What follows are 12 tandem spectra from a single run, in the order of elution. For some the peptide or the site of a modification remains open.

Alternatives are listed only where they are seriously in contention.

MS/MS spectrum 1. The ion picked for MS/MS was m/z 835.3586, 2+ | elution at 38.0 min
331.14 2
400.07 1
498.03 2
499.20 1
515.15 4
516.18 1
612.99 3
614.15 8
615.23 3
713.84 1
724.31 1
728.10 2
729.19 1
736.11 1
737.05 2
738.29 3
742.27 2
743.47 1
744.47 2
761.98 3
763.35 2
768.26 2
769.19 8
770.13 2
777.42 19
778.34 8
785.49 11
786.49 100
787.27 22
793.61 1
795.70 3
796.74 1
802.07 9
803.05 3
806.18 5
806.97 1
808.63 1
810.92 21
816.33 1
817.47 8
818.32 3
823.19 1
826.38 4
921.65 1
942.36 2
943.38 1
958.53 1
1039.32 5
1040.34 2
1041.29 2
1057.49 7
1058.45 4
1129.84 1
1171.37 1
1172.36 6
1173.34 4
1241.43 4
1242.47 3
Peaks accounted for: none made
Proposed sequence: unknown

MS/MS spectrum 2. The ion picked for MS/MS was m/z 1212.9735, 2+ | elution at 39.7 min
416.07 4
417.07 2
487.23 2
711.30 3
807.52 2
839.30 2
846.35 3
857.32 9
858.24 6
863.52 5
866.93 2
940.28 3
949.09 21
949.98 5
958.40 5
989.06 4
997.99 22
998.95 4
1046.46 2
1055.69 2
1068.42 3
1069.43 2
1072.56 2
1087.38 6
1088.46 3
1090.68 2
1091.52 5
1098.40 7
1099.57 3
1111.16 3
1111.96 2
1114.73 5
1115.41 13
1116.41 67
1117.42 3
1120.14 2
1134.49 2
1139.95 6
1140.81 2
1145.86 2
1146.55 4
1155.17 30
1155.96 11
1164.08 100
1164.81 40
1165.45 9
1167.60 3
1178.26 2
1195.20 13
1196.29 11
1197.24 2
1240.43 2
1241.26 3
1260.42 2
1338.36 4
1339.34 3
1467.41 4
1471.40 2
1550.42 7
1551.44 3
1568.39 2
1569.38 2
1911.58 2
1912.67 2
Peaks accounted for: 416.07 (y4), 487.23 (y5 +A), 857.32 (y9), 958.40 (y10 +T), 1087.38 (y11 +E), 997.99 (y19²⁺), 1338.36 (b12), 1467.41 (b13 +E), 1568.39 (b14 +T), 839.30 (y9-H2O), 940.28 (y10-H2O), 949.09 (y19-H3PO4²⁺), 1068.42 (b10-H3PO4), 1240.43 (b12-H3PO4), 1550.42 (b14-H2O), 1911.58 (b19-H3PO4), 1164.08 (precursor-H3PO4²⁺), 417.07 (y4 isotope), 858.24 (y9 isotope), 1088.46 (y11 isotope), 1339.34 (b12 isotope), 1569.38 (b14 isotope), 1912.67 (b19-H3PO4 isotope)
Proposed sequence: GEEDGPEERS(ph)GDETPGSEAPGDK
Assignment confidence: 0.98
Matched intensity: 42%; Backbone bonds with an ion: 6 of 22

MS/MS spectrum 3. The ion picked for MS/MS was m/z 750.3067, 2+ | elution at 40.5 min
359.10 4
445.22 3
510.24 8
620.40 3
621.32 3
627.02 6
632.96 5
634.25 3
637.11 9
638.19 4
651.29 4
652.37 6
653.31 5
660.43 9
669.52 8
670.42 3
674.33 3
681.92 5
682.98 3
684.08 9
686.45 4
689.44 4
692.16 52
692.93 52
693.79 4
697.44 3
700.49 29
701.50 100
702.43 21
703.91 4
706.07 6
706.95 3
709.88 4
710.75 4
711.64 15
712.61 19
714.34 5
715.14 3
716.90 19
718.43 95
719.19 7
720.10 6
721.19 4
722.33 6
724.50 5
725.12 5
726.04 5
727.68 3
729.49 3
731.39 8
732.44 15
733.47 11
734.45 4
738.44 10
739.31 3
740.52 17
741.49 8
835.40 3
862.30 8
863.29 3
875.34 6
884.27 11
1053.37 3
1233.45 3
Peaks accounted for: 445.22 (y4), 700.49 (b6-H3PO4), 701.50 (precursor-H3PO4²⁺)
Proposed sequence: HMQM(ox)S(ph)SQEALNK
Assignment confidence: 0.65
Close rivals: HM(ox)QMS(ph)SQEALNK - 0.15; HM(ox)QMSS(ph)QEALNK - 0.05
Protein's organism: Mus musculus

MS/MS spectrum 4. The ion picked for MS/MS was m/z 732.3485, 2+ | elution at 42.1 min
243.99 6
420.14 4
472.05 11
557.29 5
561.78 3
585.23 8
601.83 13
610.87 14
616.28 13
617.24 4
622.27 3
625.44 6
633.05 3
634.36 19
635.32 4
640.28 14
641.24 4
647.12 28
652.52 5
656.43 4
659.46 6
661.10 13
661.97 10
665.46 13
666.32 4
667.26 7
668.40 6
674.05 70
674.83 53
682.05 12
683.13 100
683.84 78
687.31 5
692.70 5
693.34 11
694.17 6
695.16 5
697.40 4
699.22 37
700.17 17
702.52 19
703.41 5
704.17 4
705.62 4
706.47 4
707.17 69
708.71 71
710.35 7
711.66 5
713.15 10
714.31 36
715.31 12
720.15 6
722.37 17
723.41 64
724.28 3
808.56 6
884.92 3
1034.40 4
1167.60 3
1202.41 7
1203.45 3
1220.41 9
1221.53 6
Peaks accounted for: 1220.41 (y11), 610.87 (y11²⁺), 243.99 (b2 +KD), 1034.40 (b9), 622.27 (y6-H2O), 1202.41 (y11-H2O), 601.83 (y11-H2O²⁺), 640.28 (y6 or b6-NH3), 683.13 (precursor-H3PO4²⁺), 723.41 (precursor-H2O²⁺), 1221.53 (y11 isotope)
Proposed sequence: KDPSQTS(ph)PLGTPR
Assignment confidence: 0.35
Close rivals: KDPSQT(ph)SPLGTPR - 0.15; KDPS(ph)QTSPLGTPR - 0.15; something unlisted - 0.35

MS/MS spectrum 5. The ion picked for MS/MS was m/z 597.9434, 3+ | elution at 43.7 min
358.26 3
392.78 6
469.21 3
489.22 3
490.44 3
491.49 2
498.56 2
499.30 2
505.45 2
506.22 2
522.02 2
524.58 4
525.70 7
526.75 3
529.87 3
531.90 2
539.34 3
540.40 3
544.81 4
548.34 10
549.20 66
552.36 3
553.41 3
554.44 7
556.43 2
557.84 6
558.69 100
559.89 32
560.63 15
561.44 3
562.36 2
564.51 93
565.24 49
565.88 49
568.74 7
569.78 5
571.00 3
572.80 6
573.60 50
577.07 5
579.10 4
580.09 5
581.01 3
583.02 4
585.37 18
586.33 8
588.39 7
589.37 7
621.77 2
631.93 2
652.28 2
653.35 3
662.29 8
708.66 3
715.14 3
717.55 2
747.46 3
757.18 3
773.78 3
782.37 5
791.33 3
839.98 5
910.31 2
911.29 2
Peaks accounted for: 489.22 (y4), 560.63 (y14³⁺), 469.21 (b4), 548.34 (b5-H2O), 565.24 (precursor-H3PO4³⁺)
Proposed sequence: IPEEPTDKS(ph)PETVNR
Assignment confidence: 0.98
Matched intensity: 12%; Backbone bonds with an ion: 3 of 14; Protein's organism: Mus musculus

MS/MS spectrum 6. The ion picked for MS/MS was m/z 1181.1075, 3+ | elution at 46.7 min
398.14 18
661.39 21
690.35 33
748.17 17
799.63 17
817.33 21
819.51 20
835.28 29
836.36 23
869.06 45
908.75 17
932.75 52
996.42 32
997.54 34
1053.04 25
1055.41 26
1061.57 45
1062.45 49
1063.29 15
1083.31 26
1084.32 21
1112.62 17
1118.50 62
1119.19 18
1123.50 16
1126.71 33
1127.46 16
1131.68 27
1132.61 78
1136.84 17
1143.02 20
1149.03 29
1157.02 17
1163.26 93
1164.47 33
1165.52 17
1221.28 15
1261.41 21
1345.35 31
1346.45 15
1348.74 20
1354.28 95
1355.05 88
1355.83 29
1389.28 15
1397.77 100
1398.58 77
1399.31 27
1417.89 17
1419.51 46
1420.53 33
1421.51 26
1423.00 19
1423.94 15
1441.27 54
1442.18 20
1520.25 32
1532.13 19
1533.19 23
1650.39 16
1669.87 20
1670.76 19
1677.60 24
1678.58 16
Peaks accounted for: 690.35 (y7), 819.51 (y8 +E), 1261.41 (y11 +C(cam)S(ph)D), 1419.51 (y13 +SA), 869.06 (y16²⁺ +GEM), 932.75 (y17²⁺ +Q), 997.54 (y18²⁺ +E), 1061.57 (y19²⁺ +Q), 1354.28 (y24²⁺), 1397.77 (y25²⁺ +S), 1441.27 (y26²⁺ +S), 1520.25 (y28²⁺ +SA), 748.17 (b9), 835.28 (b10 +S), 1677.60 (b17), 996.42 (b20²⁺ +QGE), 1221.28 (b24²⁺), 1083.31 (y10-H2O), 1348.74 (y25-H3PO4²⁺), 398.14 (b5-H2O), 817.33 (b10-H2O), 1532.13 (b30-H2O²⁺), 661.39 (b8 or y13-H3PO4²⁺), 1053.04 (b21-H2O²⁺ or y19-NH3²⁺), 1084.32 (y10-H2O isotope), 1678.58 (b17 isotope)
Proposed sequence: EGGGDSSASSPTEEEQEQGEMSAC(cam)S(ph)DEGTAQEGK
Assignment confidence: 0.80
Close rivals: EGGGDSSASSPTEEEQEQGEMSAC(cam)SDEGT(ph)AQEGK - 0.05; something unlisted - 0.15
Protein's organism: Mus musculus

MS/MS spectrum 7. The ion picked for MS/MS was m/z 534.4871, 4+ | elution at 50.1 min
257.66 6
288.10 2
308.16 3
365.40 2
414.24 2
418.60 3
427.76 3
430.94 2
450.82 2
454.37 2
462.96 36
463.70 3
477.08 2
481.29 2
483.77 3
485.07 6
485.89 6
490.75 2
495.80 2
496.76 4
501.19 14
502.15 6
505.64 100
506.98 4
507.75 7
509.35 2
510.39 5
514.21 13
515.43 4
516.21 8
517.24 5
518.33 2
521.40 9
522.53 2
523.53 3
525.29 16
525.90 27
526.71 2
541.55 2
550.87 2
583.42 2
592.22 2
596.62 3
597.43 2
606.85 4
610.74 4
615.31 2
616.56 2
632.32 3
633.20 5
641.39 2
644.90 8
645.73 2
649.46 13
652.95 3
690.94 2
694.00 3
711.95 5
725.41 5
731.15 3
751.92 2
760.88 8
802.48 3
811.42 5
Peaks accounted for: 514.21 (y4), 731.15 (b6), 760.88 (b15²⁺), 649.46 (y18-H2O³⁺), 633.20 (b6-H3PO4), 414.24 (b8-H3PO4²⁺), 462.96 (b9-H3PO4²⁺), 592.22 (b12-H3PO4²⁺), 711.95 (b15-H3PO4²⁺)
Proposed sequence: GNKS(ph)PS(ph)PPPDGSPAATPEIR
Assignment confidence: 0.35
Close rivals: GNKS(ph)PSPPPDGS(ph)PAATPEIR - 0.30; GNKSPS(ph)PPPDGS(ph)PAATPEIR - 0.25
Protein's organism: Mus musculus

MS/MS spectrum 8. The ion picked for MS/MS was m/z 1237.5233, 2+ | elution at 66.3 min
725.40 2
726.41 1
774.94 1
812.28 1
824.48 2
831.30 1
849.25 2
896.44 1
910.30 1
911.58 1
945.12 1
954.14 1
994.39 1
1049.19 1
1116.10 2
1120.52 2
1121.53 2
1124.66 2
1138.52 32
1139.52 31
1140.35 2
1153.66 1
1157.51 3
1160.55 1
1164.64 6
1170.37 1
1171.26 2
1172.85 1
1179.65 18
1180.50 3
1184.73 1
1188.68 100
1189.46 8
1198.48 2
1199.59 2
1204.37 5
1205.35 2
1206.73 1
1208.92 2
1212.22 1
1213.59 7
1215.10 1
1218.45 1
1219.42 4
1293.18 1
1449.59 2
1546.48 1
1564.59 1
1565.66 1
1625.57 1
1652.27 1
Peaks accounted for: 725.40 (y12²⁺), 1204.37 (y10-H2O), 1188.68 (precursor-H3PO4²⁺), 1205.35 (y10-H2O isotope)
Proposed sequence: RESVVS(ph)GDDRAEEDMDDVLEK
Assignment confidence: 0.50
Close rivals: RES(ph)VVSGDDRAEEDMDDVLEK - 0.40
Protein's organism: Mus musculus

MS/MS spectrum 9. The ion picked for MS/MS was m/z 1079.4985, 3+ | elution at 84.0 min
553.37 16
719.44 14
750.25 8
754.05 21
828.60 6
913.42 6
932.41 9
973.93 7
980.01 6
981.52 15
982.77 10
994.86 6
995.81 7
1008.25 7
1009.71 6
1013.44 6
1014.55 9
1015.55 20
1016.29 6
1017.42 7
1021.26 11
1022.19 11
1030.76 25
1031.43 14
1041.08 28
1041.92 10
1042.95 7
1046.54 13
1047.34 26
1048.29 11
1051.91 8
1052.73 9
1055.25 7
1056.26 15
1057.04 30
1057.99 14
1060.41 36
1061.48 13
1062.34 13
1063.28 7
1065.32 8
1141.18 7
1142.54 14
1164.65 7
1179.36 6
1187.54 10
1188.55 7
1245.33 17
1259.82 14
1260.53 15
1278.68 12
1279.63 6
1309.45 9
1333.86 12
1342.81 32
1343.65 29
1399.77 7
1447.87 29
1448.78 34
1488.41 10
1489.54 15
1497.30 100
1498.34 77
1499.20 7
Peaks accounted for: 553.37 (y5), 1259.82 (y22²⁺), 719.44 (b7), 750.25 (b14²⁺), 1055.25 (b19²⁺), 1141.18 (b21²⁺ +AT), 1278.68 (b23²⁺ +QF), 1342.81 (b24²⁺ +Q), 1497.30 (b27²⁺ +PIV), 981.52 (b18-H2O²⁺), 1333.86 (b24-H2O²⁺), 1488.41 (b27-H2O²⁺), 1447.87 (b26²⁺ or y26-H2O²⁺)
Proposed sequence: VQPPSPLPSS(ph)IDSNSS(ph)PEEATQFQPIVPK
Assignment confidence: 0.10
Close rivals: VQPPSPLPS(ph)SIDSNSS(ph)PEEATQFQPIVPK - 0.10; VQPPSPLPSSIDS(ph)NSS(ph)PEEATQFQPIVPK - 0.10; VQPPSPLPSSIDSNS(ph)S(ph)PEEATQFQPIVPK - 0.05; something unlisted - 0.65

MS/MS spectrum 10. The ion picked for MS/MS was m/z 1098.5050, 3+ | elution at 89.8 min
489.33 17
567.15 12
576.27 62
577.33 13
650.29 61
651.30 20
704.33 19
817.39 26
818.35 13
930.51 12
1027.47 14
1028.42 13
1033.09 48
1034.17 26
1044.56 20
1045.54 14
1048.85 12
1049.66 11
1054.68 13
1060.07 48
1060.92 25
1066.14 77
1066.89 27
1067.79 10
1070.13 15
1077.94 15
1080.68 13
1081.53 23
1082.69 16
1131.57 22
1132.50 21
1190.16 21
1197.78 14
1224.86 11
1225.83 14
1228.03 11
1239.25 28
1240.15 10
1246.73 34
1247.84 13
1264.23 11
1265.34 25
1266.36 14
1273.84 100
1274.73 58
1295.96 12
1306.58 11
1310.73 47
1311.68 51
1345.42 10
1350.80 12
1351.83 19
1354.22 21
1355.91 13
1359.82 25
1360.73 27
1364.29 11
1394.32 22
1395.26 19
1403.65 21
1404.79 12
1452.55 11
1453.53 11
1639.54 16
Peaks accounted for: 489.33 (y5), 576.27 (y6 +S), 704.33 (y7 +Q), 817.39 (y8 +L), 930.51 (y9 +L), 1044.56 (y10 +N), 1131.57 (y11 +S), 1265.34 (y24²⁺), 1364.29 (y26²⁺ +TP), 567.15 (b6), 1239.25 (b24²⁺), 1295.96 (b25²⁺ +L), 1359.82 (b26²⁺ +Q), 650.29 (b7-H2O), 1306.58 (b13-H2O), 1033.09 (b21-H3PO4²⁺), 1190.16 (b24-H3PO4²⁺), 1246.73 (b25-H3PO4²⁺), 1310.73 (b26-H3PO4²⁺), 1354.22 (b27-H3PO4²⁺), 1394.32 (b27-H2O²⁺), 1350.80 (y27-H3PO4²⁺ or b26-H2O²⁺), 1066.14 (precursor-H3PO4³⁺), 577.33 (y6 isotope), 651.30 (b7-H2O isotope), 818.35 (y8 isotope), 1045.54 (y10 isotope)
Proposed sequence: HSVTAATPPPS(ph)PTSGES(ph)GDLLSNLLQSPSSAK
Assignment confidence: 0.35
Close rivals: HSVTAATPPPS(ph)PTS(ph)GESGDLLSNLLQSPSSAK - 0.15; HSVTAAT(ph)PPPSPTSGES(ph)GDLLSNLLQSPSSAK - 0.10; HSVTAAT(ph)PPPS(ph)PTSGESGDLLSNLLQSPSSAK - 0.10; something unlisted - 0.30

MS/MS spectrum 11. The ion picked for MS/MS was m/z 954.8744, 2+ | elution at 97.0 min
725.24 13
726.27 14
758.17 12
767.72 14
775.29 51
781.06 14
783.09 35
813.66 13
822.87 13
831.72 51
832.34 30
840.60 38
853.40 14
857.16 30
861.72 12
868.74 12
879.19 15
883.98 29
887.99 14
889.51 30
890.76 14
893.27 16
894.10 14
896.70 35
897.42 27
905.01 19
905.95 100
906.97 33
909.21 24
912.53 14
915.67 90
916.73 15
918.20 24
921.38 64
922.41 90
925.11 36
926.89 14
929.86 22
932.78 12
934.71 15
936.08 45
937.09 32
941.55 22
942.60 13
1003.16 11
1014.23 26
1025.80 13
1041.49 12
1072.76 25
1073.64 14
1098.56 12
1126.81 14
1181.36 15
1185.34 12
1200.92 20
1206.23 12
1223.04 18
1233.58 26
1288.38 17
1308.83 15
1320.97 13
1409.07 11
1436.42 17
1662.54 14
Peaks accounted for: 853.40 (b7), 1206.23 (b10 +ES(ph)G), 1436.42 (b12 +DD), 1662.54 (b14 +LL), 905.95 (precursor-H3PO4²⁺)
Proposed sequence: QLTVES(ph)DES(ph)GDDLLDI
Assignment confidence: 0.55
Close rivals: QLT(ph)VESDES(ph)GDDLLDI - 0.30
Protein's organism: Mus musculus

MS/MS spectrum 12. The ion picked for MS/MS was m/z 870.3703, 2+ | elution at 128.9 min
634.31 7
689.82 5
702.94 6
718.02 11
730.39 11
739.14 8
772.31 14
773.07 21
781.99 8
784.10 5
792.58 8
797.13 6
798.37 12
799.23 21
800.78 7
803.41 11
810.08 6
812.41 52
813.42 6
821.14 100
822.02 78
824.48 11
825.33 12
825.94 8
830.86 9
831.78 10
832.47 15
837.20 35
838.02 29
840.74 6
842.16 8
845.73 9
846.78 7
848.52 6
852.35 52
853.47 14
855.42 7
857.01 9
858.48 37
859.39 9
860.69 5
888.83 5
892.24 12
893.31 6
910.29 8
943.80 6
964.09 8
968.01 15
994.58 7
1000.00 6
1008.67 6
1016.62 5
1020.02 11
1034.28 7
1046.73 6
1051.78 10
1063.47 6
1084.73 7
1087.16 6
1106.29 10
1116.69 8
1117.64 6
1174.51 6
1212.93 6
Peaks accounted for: 634.31 (y6), 1106.29 (b10), 821.14 (precursor-H3PO4²⁺)
Proposed sequence: S(ph)RTASLTS(ph)AASIDGSR
Assignment confidence: 0.15
Close rivals: SRTAS(ph)LTS(ph)AASIDGSR - 0.05; something unlisted - 0.80

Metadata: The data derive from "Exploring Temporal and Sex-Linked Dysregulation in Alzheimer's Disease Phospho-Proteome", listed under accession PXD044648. The sample was prepared from Mus musculus. Hippocampus lysed in 2% SDS with protease/phosphatase inhibitors, FASP digestion with LysC/trypsin, C18 desalting, TiO2 phosphopeptide enrichment; 300 ng injected, randomized; NanoAcquity UPLC with Orbitrap Elite LC-MS/MS. Conditions of this sample: material: hippocampus; time: 9 months of age; extract: TiO2-enriched phosphopeptides. Proteins were subjected to digestion with trypsin. Spectra were recorded on LTQ Orbitrap Elite using CID fragmentation. Expect fragment mass errors of up to 0.5 m/z.